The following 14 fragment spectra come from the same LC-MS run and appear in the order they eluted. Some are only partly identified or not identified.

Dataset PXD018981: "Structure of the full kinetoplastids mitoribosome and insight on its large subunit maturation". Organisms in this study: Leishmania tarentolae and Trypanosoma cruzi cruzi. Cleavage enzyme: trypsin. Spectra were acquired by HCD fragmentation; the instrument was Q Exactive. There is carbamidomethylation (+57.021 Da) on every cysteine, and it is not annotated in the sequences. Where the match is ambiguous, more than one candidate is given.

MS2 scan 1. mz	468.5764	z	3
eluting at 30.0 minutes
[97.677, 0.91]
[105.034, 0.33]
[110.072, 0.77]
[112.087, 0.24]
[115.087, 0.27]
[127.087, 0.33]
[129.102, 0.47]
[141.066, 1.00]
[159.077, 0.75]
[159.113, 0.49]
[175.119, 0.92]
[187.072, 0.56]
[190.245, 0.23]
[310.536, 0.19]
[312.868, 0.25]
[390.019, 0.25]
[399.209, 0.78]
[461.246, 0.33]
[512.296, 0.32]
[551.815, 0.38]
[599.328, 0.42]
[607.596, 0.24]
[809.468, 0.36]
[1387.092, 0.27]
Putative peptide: KFSQWQSLHSR (probable, 90%)
Modifications: none
Calculated mass: 1402.7106 Da
Precursor error: -2.3 ppm
Share of listed intensity explained: 31%
Peak identities: y1 = 175.119; y3 = 399.209; y4 = 512.296; y5 = 599.328; immonium H = 110.072; immonium R-17 = 112.087

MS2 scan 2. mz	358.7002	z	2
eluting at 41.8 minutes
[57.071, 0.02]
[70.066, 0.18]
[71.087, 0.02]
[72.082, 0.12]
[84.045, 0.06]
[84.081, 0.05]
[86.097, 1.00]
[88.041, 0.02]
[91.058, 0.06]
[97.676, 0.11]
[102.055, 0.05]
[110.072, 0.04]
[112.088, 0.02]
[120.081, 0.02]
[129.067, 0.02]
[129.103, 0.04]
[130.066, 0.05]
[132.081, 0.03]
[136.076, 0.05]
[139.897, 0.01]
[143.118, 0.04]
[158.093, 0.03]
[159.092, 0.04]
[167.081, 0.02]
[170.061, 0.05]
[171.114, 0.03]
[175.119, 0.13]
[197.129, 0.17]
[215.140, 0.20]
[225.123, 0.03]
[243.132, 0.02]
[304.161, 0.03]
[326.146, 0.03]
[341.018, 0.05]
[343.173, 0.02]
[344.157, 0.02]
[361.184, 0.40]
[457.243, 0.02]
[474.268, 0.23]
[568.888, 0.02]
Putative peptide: not identified

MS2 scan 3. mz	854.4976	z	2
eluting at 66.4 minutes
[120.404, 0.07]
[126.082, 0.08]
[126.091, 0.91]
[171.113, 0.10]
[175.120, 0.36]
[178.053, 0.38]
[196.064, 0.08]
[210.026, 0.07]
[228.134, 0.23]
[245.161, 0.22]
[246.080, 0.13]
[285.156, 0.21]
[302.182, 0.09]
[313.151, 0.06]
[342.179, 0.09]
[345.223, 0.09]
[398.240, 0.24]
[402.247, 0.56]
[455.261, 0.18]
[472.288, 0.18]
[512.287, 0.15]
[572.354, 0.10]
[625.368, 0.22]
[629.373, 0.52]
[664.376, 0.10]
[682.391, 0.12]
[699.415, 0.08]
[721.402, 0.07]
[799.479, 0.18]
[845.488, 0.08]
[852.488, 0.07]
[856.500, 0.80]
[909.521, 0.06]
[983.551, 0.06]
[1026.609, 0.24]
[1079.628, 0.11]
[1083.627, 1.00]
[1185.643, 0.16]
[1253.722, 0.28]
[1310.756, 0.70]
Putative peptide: LGGYIILYVSIRANR (possible, 50%) / none of these (possible, 50%)
Peak identities: y1 = 175.120; b2 = 171.113; b3 = 228.134; parent-18^2 = 845.488

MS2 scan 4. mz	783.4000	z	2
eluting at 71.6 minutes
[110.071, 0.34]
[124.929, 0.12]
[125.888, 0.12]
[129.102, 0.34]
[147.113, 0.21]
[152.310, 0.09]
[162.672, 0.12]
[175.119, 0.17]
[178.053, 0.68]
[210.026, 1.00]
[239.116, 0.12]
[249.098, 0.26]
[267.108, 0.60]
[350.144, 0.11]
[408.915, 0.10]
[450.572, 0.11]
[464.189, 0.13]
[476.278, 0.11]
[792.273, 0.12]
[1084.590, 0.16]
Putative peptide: EHTNGPGINGLSEIK (probable, 90%)
Modifications: none
Calculated mass: 1564.7845 Da
Precursor error: +0.6 ppm
Share of listed intensity explained: 48%
Peak identities: y1 = 147.113; y4 = 476.278; y11 = 1084.590; b2 = 267.108; y1-18 = 129.102; b2-18 = 249.098; b3-18 = 350.144; b4-18 = 464.189; a2 = 239.116; immonium H = 110.071

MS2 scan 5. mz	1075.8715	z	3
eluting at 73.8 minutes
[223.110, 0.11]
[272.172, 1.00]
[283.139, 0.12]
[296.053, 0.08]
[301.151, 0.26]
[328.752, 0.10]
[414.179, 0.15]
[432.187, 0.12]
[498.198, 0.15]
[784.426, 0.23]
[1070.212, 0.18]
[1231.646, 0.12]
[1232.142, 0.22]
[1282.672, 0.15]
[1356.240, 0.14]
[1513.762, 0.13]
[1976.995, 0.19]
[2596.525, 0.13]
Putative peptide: no confident match

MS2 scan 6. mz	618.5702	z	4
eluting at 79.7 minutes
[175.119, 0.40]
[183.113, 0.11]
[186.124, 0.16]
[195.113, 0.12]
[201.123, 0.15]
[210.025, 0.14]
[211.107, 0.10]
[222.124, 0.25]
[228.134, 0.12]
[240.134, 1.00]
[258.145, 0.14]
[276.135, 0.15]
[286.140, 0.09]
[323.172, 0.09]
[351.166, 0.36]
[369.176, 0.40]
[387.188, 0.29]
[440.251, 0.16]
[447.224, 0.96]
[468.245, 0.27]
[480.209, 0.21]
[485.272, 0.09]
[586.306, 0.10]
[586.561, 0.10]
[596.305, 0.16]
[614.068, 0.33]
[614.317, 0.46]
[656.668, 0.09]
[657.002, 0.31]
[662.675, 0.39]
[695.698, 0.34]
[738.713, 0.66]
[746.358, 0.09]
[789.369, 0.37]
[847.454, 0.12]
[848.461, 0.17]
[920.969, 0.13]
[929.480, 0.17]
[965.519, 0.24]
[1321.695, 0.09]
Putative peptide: no peptide assigned

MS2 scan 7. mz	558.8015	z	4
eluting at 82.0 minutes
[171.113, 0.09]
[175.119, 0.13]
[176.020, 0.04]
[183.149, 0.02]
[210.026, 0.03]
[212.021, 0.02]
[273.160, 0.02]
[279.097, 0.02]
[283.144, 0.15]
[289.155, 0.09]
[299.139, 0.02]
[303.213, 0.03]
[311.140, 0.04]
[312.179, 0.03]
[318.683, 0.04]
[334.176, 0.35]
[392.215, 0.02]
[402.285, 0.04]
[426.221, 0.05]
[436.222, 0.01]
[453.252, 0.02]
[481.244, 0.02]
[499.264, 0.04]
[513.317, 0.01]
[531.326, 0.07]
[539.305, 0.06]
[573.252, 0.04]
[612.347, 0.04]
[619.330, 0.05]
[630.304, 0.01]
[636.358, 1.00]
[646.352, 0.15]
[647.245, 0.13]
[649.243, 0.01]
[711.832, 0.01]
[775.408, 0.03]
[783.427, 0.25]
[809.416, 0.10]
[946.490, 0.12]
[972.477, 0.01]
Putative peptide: TFAVVQKGERGLYFPINHR (probable, 90%)
Modifications: none
Calculated mass: 2231.1964 Da
Precursor error: -8.7 ppm
Share of listed intensity explained: 75%
Peak identities: y1 = 175.119; y2 = 312.179; y3 = 426.221; y4 = 539.305; y5 = 636.358; y5^2 = 318.683; y6 = 783.427; y6^2 = 392.215; y7 = 946.490; b6 = 646.352; y5-17 = 619.330; internal AV = 171.113; internal YF-28 = 283.144; internal YF = 311.140; internal GLY = 334.176; internal GLYF = 481.244

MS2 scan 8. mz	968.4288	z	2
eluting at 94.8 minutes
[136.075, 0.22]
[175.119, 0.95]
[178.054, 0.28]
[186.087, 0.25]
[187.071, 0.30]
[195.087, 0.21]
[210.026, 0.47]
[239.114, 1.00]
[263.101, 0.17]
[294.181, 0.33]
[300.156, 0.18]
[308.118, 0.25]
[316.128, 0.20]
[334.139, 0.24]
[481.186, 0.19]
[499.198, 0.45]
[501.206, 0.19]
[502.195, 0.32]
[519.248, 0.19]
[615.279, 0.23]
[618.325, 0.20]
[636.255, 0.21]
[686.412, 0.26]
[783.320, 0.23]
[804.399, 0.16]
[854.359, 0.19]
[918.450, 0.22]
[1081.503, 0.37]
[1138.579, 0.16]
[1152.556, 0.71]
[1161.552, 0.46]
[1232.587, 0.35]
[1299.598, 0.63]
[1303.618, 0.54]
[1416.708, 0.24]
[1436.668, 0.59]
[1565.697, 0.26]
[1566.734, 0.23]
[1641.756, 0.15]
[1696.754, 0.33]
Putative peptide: no confident match
Seems to contain ions of: QGFGELAAGGDMDRHVFK (2+), giving b2 = 186.087; y2 = 294.181; y5 = 686.412; y10 = 1161.552; y11 = 1232.587; y12 = 1303.618; y13 = 1416.708

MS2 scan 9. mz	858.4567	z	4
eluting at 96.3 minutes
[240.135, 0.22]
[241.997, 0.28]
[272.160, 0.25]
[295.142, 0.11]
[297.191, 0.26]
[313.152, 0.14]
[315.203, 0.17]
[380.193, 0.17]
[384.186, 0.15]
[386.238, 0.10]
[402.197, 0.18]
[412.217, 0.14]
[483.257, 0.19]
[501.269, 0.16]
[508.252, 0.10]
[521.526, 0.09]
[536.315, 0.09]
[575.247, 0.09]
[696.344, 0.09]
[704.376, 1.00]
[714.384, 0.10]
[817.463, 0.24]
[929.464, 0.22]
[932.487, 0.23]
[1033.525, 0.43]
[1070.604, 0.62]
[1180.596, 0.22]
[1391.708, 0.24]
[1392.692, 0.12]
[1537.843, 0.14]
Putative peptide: unassigned
Seems to contain ions of: TAVSAAPAAPAKPAPAKGTPPANPNFTDIPVTTMR (4+), giving b3 = 272.160; b6 = 501.269; y4 = 508.252; y6 = 704.376; y7 = 817.463; y8 = 932.487; y10 = 1180.596

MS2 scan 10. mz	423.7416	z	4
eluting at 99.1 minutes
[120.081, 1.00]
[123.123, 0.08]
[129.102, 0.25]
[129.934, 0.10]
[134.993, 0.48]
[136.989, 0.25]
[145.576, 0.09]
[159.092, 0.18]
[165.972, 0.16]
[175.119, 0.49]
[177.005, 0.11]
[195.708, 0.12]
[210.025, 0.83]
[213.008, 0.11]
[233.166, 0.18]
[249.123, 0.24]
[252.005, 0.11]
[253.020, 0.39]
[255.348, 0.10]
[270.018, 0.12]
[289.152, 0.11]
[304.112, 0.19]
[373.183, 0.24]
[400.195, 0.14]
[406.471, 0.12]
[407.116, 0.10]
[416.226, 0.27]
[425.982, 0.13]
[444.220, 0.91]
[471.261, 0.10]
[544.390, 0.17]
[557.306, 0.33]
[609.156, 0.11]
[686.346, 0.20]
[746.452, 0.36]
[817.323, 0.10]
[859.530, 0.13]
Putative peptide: unidentified

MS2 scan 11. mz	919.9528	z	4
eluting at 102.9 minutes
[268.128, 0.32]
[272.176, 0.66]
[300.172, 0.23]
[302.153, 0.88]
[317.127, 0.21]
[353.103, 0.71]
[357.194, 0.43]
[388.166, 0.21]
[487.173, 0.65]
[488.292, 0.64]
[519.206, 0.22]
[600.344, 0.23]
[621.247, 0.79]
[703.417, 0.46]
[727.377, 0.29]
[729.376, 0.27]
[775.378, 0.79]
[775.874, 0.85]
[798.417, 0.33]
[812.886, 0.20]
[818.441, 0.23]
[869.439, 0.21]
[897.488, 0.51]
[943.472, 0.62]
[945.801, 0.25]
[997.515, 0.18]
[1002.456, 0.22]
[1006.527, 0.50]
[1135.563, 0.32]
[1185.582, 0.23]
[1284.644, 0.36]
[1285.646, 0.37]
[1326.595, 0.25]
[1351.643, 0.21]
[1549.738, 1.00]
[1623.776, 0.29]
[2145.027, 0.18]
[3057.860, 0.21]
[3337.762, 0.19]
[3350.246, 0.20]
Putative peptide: no peptide assigned

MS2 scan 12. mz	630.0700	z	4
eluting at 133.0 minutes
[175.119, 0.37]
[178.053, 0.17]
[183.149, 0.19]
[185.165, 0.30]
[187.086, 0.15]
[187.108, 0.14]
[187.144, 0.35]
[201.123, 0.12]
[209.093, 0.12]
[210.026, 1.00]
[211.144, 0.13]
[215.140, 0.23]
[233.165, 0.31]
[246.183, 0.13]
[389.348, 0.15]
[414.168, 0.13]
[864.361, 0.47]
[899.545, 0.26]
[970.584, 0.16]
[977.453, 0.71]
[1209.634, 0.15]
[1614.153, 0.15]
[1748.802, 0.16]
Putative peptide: unassigned

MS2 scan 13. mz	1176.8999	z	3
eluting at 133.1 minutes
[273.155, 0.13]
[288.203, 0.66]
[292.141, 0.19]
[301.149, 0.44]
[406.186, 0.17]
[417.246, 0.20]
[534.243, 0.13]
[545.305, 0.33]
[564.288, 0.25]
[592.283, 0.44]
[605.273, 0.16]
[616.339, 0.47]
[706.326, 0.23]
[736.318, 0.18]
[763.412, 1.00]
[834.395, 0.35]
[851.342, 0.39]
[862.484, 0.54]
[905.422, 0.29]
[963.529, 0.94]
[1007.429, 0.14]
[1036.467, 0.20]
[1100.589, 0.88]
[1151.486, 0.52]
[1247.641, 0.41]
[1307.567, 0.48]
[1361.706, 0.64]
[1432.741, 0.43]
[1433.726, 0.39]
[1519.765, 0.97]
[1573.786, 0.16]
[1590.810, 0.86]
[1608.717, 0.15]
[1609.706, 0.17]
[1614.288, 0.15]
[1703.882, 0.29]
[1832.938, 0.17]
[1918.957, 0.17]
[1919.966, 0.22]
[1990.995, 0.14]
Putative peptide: no confident match

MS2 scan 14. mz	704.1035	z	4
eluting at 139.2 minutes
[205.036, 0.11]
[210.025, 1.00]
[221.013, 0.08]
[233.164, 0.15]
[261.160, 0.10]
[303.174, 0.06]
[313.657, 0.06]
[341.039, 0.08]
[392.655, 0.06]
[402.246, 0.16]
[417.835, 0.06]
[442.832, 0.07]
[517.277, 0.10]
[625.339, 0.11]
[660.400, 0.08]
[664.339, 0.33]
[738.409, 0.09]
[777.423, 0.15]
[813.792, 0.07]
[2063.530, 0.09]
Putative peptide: no reliable match